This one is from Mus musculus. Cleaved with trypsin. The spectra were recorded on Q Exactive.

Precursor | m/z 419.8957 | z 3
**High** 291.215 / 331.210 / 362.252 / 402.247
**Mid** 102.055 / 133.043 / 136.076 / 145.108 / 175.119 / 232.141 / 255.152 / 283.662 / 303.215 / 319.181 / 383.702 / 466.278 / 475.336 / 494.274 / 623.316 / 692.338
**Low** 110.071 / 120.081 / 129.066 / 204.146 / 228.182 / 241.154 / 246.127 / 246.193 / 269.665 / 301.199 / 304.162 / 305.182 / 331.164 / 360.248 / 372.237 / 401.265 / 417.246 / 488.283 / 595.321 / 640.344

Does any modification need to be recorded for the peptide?
Yes. Reportable: an iTRAQ 4-plex tag on the N-terminus, carbamidomethylation on C5 and an iTRAQ 4-plex tag on K8.

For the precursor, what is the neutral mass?
Computed: 1256.665 Da. Method: (m/z − 1.00728) × 3.

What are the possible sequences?
[iTRAQ4plex]-SVYEC[Carbamidomethyl]IAK[iTRAQ4plex] (99%)

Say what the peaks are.
y2 = 362.25, y1 = 291.22, b2 = 331.21, b3 = 494.27, imm Y = 136.08, b1 = 232.14, b4 = 623.32, a3 = 466.28, imm C(cam) = 133.04, cleaved tag = 145.11, y3 = 475.34, imm E = 102.06, a2 = 303.22, a4 = 595.32, a1 = 204.15

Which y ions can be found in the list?
y1, y2 and y3.

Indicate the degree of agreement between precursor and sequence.
Calc. m/z 419.8966, error -2.0 ppm.

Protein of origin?
Glycerol kinase 2 (Gk2, Q9WU65), residues 63 to 70.

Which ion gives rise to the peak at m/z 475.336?
The signal at m/z 475.336 is annotated y3: the last 3 residues (IAK), charge 1+.